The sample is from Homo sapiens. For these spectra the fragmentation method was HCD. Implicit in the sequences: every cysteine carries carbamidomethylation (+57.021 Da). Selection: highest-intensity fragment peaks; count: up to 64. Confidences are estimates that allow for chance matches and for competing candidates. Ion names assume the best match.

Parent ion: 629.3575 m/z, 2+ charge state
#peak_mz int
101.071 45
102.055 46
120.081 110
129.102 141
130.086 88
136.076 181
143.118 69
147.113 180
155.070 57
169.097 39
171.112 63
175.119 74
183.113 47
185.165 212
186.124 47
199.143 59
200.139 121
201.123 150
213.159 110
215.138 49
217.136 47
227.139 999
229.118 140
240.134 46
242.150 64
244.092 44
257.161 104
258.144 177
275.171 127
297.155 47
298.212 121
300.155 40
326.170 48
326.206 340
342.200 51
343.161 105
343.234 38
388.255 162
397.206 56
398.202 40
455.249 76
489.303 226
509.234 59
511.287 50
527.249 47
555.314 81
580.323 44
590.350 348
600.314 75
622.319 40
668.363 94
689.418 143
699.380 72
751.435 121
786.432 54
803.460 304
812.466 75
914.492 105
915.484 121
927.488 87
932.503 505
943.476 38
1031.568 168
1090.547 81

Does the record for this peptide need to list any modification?
Yes - acetylation on the N-terminus.

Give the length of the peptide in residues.
The peptide is 11 residues long.

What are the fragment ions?
y1 +K = 147.113, y2 +Q = 275.171, y3 +L = 388.255, y4 +T = 489.303, y5 +T = 590.350, y6 +V = 689.418, y7 +N = 803.460, y8 +E = 932.503, y9 +V = 1031.568, b2 +(+42.01)-AL = 227.139, b3 +V = 326.206, b4 +E = 455.249, b6 +NV = 668.363, y1-H2O = 129.102, y1-NH3 = 130.086, y2-H2O = 257.161, y2-NH3 = 258.144, y7-NH3 = 786.432, y8-H2O = 914.492, y8-NH3 = 915.484, a2 = 199.143, a3 = 298.212, int. VT-H2O = 183.113, int. LV-CO = 185.165, int. VT = 201.123, int. LV = 213.159, int. TL = 215.138, int. VE = 229.118, int. LQ = 242.150, int. EN = 244.092, int. LVE = 342.200, int. VEN = 343.161, immonium Q = 101.071, immonium E = 102.055

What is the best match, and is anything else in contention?
(+42.01)-ALVENVTTLQK
Estimated confidence: very strong
Competing matches: n/a

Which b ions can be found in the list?
b2, b3, b4 and b6.

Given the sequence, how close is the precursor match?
+2.2 ppm, based on a calculated m/z of 629.3561.